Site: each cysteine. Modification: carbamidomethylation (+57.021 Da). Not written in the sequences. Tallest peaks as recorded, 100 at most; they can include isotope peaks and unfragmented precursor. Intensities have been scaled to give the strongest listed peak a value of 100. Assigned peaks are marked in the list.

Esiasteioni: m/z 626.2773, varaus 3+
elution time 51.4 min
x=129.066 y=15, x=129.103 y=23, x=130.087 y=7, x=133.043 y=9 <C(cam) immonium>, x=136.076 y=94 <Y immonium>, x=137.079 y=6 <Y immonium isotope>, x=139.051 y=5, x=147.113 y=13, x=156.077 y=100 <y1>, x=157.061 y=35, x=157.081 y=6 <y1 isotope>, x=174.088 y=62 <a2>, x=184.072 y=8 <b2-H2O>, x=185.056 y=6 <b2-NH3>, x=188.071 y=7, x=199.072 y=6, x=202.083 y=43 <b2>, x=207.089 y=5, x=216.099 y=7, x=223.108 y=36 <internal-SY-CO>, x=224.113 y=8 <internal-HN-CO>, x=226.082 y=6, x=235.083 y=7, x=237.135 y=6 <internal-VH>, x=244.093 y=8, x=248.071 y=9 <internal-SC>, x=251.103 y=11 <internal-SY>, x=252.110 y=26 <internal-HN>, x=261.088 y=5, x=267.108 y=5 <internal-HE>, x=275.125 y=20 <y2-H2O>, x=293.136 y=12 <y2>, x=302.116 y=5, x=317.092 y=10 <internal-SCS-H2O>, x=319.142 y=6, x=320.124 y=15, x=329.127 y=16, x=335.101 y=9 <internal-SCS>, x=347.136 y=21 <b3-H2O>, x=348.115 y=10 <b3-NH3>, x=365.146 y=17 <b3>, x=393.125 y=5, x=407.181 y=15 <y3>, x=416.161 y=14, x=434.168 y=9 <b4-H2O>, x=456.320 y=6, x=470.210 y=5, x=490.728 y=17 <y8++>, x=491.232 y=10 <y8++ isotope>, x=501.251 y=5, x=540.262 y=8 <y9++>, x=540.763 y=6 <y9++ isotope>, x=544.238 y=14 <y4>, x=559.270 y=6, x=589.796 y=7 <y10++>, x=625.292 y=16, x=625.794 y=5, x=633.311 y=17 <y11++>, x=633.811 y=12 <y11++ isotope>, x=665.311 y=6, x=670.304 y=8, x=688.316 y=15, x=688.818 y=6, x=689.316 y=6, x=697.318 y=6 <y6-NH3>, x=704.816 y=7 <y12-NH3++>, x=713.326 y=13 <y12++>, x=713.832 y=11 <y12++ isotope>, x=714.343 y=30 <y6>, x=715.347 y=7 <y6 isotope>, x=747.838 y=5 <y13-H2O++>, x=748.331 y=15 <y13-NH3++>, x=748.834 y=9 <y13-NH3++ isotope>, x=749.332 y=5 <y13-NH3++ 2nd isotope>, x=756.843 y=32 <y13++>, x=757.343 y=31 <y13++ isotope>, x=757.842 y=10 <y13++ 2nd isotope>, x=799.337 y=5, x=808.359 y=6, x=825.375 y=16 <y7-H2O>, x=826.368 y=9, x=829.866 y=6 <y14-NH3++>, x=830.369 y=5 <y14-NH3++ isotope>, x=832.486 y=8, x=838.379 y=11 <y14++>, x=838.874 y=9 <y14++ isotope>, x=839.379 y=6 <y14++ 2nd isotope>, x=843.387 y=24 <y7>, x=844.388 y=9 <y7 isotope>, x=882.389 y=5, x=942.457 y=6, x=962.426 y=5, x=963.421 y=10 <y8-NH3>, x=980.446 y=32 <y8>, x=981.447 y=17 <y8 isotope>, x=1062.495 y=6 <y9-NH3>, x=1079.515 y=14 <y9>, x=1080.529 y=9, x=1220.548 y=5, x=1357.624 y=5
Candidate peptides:
* NSYSCSVVHEGLHNHH (almost certain, 99%)
Theoretical neutral mass: 1875.8071 Da
Precursor error: +1.6 ppm
Precursor neutral mass: 1875.810 Da
Specificity: one end was not made by the enzyme
Order not fixed by the main ion series: N1-S2, G11-L12

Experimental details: The peptides result from digestion with trypsin. The peptide ions were fragmented by HCD; the mass spectrometer was Q Exactive HF.